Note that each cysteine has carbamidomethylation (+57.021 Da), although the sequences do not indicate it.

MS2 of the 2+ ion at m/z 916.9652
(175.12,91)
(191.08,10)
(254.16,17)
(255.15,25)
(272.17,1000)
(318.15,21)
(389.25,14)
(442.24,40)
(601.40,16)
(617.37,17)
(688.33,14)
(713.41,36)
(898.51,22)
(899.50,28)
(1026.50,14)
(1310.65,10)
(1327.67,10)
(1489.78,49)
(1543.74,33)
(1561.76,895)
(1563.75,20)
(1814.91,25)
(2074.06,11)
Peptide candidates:
* FSTVAGNLGSADAVRDPR	60%
Labelled peaks: 175.12 is y1 +R, 272.17 is y2 +P, 713.41 is y6, 1327.67 is y13, 1561.76 is b16, 254.16 is y2-H2O, 255.15 is y2-NH3, 1026.50 is y10-NH3, 1310.65 is y13-NH3, 318.15 is b3-H2O, 1543.74 is b16-H2O, 442.24 is DAVR internal

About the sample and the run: Organism(s): Streptomyces rimosus subsp. rimosus. The sample: material: cells. Enzyme used for proteolysis: trypsin. MS used: Q Exactive HF. Note that fragments of known charge are reported as if singly charged.